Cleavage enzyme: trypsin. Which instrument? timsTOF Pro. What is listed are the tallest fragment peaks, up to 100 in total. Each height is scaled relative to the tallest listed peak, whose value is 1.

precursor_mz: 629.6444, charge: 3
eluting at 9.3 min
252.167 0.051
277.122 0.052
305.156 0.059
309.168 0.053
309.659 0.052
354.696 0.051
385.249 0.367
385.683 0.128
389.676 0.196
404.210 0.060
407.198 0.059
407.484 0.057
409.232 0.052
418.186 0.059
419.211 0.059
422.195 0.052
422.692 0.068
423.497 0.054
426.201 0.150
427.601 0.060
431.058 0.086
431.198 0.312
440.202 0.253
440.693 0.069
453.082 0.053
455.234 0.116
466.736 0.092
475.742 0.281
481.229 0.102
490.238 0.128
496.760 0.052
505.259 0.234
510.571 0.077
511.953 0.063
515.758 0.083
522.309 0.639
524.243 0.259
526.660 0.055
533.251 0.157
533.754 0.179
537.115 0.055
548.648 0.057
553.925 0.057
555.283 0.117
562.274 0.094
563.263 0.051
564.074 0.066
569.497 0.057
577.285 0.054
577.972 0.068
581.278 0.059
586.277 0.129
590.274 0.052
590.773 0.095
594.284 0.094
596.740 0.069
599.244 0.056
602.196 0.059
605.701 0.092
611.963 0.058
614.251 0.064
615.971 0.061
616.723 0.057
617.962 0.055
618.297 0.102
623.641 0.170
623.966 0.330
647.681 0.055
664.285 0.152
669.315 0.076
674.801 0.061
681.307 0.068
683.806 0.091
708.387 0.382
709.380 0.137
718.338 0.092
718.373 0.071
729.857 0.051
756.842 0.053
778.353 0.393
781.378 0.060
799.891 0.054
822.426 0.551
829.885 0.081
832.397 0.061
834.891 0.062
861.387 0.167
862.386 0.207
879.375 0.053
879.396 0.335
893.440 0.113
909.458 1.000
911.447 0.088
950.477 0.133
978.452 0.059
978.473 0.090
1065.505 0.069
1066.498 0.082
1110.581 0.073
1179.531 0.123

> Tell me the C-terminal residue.
That is leucine or isoleucine (L/I).

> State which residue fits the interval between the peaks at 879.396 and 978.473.
A residue mass of 99.068, that of valine (V), matches the observed gap of 99.077.

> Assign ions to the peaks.
354.696 -> y5++, 385.249 -> y3, 389.676 -> b8++, 431.198 -> b9-H2O++, 440.202 -> b9++, 455.234 -> y7++, 481.229 -> b10-NH3++, 505.259 -> b5, 522.309 -> y4, 524.243 -> b11-H2O++, 533.251 -> b11++, 533.754 -> b11++ 13C, 555.283 -> y9++, 562.274 -> b6, 581.278 -> b12-H2O++, 590.274 -> b12++, 594.284 -> internal-NWHR, 623.641 -> precursor-H2O+++, 623.966 -> precursor-NH3+++, 674.801 -> b13-NH3++, 708.387 -> y5, 778.353 -> b8, 799.891 -> y14-H2O++, 822.426 -> y6, 829.885 -> b15++, 861.387 -> b9-H2O, 862.386 -> b9-NH3, 879.396 -> b9, 909.458 -> y7, 978.473 -> b10, 1065.505 -> b11, 1179.531 -> b12

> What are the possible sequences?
{"GGRPHGTDTVSNWHRPL": "99%"}